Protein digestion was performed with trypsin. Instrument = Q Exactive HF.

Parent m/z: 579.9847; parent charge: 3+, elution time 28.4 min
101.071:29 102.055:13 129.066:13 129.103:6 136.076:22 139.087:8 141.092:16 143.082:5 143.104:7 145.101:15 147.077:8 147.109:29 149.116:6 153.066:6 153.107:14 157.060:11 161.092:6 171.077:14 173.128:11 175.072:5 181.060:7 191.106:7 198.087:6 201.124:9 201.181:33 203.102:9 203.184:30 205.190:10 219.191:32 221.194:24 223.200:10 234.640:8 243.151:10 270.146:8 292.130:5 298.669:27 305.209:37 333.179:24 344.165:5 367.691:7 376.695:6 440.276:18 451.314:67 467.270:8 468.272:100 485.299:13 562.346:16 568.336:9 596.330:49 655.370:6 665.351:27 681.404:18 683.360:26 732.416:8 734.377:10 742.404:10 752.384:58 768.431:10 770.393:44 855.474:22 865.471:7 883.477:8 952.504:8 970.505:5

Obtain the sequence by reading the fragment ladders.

The 3+ precursor at m/z 579.9847 corresponds to a neutral mass of 1736.932 Da.

From the C-terminus, the y series, with water plus one proton (19.018) as its origin:
y1 451.314: +432.296 = K(+304.21)
y3 681.404: +230.090 = a gap that may be E + T, or M + V (this step gives no order)
y4 768.431: +87.027 = S
Remaining mass between the last y ion and MH+: 969.51 = an open gap

b series, N-terminal end first, starting from the mass of a proton (1.007):
b1 468.272: +467.265 = Y with the terminal +304.21
b2 596.330: +128.058 = Q
b3 683.360: +87.030 = S
b4 770.393: +87.033 = S
b5 883.477: +113.084 = L/I
b6 970.505: +87.028 = S

Combined: (itraq8)-YQSSLSS[230.090]K(itraq8). These steps give only the mass of each gap. Any L could be I.

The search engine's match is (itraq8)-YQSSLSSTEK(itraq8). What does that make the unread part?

TE accounts for the 230.090 gap (calc. 230.090).
Total: 1736.941 Da calculated, 1736.932 Da from the precursor.

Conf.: 0.99
Assigned peaks: y1 451.314, y3 681.404, y4 768.431, b1 468.272, b2 596.330, b3 683.360, b4 770.393, b5 883.477, b6 970.505, y2-18 562.346, b3-18 665.351, b4-18 752.384, b5-18 865.471, b6-18 952.504, a1 440.276, a2 568.336, a3 655.370, int(SS-28) 147.077, int(SS-18) 157.060, int(SS) 175.072, imm. Q 101.071, imm. E 102.055, imm. Y 136.076, intact tag 305.209